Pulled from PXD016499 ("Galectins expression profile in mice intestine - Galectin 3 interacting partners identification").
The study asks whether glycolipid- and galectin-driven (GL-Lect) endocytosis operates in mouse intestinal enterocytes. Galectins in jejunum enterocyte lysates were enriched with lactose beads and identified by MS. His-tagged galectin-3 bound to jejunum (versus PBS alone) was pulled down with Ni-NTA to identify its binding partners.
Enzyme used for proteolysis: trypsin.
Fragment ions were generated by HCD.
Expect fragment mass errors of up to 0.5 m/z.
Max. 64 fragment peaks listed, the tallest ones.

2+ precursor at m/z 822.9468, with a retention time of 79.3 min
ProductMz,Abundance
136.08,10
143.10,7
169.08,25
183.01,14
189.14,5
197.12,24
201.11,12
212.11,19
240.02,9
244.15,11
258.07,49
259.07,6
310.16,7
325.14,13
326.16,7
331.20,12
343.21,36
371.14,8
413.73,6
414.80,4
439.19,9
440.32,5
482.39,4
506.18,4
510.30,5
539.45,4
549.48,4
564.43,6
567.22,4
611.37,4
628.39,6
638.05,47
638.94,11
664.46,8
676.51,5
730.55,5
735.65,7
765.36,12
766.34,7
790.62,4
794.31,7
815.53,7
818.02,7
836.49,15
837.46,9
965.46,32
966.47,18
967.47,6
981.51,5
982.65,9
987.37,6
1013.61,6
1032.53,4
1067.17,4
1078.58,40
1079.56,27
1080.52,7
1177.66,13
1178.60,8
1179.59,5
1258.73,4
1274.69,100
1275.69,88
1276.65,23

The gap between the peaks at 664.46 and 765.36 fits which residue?
A gap of 100.90 fits threonine (T), residue mass 101.05.

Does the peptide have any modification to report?
No, none to report.

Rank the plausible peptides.
EAGLPVIEATSFVSPK
Match probability: 99%

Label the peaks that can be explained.
b2-H2O (183.01), b2 (201.11), b3-H2O (240.02), y2 (244.15), b3 (258.07), y3 (331.20), a4 (343.21), b4 (371.14), a6 (539.45), b6 (567.22), y12^2 (638.05), y6 (664.46), y7 (765.36), y7+i (766.34), y8 (836.49), y8+i (837.46), y9 (965.46), y9+i (966.47), b10 (981.51), y10 (1078.58), y10+i (1079.56), y11 (1177.66), y11+i (1178.60), y12 (1274.69), y12+i (1275.69)

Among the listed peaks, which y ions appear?
y2, y3, y6, y7, y8, y9, y10, y11 and y12.

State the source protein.
Hydroxymethylglutaryl-CoA lyase, mitochondrial (Hmgcl, P38060), residues 65 to 80.

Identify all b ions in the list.
b2, b3, b4, b6 and b10.